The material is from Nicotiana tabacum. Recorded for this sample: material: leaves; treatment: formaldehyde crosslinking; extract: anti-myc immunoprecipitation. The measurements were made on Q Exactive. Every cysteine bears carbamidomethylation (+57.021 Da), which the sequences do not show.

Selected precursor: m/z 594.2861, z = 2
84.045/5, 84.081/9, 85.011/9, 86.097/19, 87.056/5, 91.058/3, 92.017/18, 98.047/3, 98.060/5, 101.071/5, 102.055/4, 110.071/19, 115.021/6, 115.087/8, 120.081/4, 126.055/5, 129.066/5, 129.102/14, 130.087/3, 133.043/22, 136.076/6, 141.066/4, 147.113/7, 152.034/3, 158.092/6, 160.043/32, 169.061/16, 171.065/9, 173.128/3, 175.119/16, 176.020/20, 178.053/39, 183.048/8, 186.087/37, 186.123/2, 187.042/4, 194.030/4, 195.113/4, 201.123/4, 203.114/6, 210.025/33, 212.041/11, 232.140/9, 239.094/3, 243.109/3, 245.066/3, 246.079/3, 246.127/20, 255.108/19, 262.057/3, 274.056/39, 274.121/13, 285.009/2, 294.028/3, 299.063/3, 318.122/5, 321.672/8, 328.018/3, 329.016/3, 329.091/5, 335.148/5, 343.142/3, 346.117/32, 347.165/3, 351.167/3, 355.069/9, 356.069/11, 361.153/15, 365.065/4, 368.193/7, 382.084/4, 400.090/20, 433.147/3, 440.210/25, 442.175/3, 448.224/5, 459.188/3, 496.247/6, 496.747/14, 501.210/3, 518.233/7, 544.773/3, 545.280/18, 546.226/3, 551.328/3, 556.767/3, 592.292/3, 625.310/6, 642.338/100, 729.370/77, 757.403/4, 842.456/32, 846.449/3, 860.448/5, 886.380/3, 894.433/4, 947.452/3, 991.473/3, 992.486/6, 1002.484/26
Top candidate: GQCLSPPICR
Estimated probability: 99%
Alternatives: none found
Elemental formula: C48H82N16O15S2
Intensity explained: 43%
Backbone bonds with an ion: 7 of 9
Neutral mass: 1186.558 Da
Order taken from the database: G1-Q2, P7-I8
What each peak is: 84.045 is immonium Q-NH3; 86.097 is immonium L/I; 101.071 is immonium Q; 133.043 is immonium C(cam); 158.092 is a2; 169.061 is b2-NH3; 175.119 is y1; 186.087 is b2; 318.122 is a3; 321.672 is y5(2+); 329.091 is b3-NH3; 335.148 is y2; 343.142 is int CLS-H2O; 346.117 is b3; 361.153 is int CLS; 442.175 is b4-NH3; 545.280 is y4; 556.767 is y9-H2O(2+); 625.310 is y5-NH3; 642.338 is y5; 729.370 is y6; 842.456 is y7; 1002.484 is y8